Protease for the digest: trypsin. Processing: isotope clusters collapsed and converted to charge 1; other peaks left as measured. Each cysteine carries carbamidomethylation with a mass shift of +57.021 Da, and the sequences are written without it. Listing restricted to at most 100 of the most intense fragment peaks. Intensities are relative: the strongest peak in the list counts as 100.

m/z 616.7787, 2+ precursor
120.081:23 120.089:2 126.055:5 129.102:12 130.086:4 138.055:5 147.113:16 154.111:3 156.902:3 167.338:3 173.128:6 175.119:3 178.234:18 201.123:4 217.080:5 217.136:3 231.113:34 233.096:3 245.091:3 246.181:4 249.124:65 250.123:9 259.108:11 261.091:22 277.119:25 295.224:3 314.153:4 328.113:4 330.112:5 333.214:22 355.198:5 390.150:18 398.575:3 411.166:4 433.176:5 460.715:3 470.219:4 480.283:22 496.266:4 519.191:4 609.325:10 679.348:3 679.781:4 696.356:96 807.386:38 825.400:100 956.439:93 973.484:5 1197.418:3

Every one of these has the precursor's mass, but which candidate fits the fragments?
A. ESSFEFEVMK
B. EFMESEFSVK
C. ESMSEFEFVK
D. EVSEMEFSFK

Choice B (EFMESEFSVK).

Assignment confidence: very strong
Peak identities: 147.113 is y(1); 246.181 is y(2); 333.214 is y(3); 480.283 is y(4); 609.325 is y(5); 696.356 is y(6); 825.400 is y(7); 956.439 is y(8); 277.119 is b(2); 129.102 is y(1)-H2O; 130.086 is y(1)-NH3; 807.386 is y(7)-H2O; 259.108 is b(2)-H2O; 390.150 is b(3)-H2O; 519.191 is b(4)-H2O; 249.124 is a(2); 217.080 is internal ES; 233.096 is internal ME-CO; 261.091 is internal ME; 120.081 is imm. F